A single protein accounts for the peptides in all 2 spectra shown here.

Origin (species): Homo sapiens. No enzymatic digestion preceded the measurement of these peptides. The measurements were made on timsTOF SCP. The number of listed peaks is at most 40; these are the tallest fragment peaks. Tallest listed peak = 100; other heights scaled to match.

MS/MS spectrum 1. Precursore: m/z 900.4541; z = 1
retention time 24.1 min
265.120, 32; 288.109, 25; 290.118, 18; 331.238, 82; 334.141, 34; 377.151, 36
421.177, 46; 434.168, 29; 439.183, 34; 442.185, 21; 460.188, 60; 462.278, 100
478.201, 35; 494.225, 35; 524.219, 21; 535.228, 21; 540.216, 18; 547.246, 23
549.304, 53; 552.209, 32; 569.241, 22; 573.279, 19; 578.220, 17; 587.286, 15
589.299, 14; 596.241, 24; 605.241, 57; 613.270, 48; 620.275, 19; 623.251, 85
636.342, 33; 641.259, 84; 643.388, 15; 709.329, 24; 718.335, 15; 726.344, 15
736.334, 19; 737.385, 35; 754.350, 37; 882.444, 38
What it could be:
  YTSSMALK (confidence 99%)
Peak assignments: 331.238 is y3 +ALK, 462.278 is y4 +M, 549.304 is y5 +S, 636.342 is y6 +S, 737.385 is y7 +T, 265.120 is b2 +YT, 439.183 is b4 +SS, 641.259 is b6 +MA, 754.350 is b7 +L, 421.177 is b4-H2O, 552.209 is b5-H2O, 623.251 is b6-H2O, 736.334 is b7-H2O, 613.270 is a6, 726.344 is a7, 882.444 is precursor-H2O, 290.118 is int SMA, 377.151 is int SSMA

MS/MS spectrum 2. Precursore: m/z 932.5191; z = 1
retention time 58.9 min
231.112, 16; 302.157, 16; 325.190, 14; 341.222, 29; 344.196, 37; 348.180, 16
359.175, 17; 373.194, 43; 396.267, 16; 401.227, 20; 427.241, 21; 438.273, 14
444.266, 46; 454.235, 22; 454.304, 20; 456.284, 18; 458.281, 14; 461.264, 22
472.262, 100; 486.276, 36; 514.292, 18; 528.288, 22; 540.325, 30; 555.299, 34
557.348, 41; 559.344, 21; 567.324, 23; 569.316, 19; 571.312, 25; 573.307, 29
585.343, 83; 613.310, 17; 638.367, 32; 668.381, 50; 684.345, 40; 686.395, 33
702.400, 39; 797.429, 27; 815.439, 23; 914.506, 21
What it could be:
  VMLGALTEV (confidence 99%)
Peak assignments: 348.180 is y3 +TEV, 461.264 is y4 +L, 702.400 is y7 +LGA, 231.112 is b2 +VM, 344.196 is b3 +L, 401.227 is b4 +G, 472.262 is b5 +A, 585.343 is b6 +L, 686.395 is b7 +T, 815.439 is b8 +E, 514.292 is y5-H2O, 571.312 is y6-H2O, 567.324 is b6-H2O, 668.381 is b7-H2O, 797.429 is b8-H2O, 444.266 is a5, 557.348 is a6, 914.506 is precursor-H2O, 302.157 is int MLG, 373.194 is int MLGA

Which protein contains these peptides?
Electrogenic sodium bicarbonate cotransporter 1 (SLC4A4, Q9Y6R1).

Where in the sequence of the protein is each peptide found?
VMLGALTEV (309-317), YTSSMALK (704-711).

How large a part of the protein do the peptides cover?
2%, that is 17 of 1079 residues.